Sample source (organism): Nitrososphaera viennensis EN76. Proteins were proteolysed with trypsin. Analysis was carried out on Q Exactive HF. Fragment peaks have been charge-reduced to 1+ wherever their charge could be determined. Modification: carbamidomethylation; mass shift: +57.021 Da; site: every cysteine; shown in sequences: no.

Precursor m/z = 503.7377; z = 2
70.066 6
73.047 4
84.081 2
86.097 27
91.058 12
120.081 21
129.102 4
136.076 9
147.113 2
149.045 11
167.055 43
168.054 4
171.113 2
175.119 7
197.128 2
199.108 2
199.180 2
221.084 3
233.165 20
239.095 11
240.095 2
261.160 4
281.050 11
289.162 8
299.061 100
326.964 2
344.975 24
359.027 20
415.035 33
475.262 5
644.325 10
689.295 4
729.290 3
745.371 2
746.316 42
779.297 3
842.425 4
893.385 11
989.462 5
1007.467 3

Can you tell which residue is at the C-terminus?
That is arginine (R).

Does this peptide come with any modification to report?
Nope.

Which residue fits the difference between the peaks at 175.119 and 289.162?
The residue matching the gap of 114.043 is asparagine (N), residue mass 114.043.

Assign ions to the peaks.
175.12: y1 +R
289.16: y2 +N
689.30: y6
746.32: y7 +G
893.39: y8 +F
261.16: b2 +LF
729.29: y7-NH3
233.17: a2
86.10: immonium L/I
120.08: immonium F

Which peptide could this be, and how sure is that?
1. LFGGNNDNR (confidence 0.99)

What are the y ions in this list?
y1, y2, y6, y7 and y8.

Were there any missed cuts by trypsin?
No, none.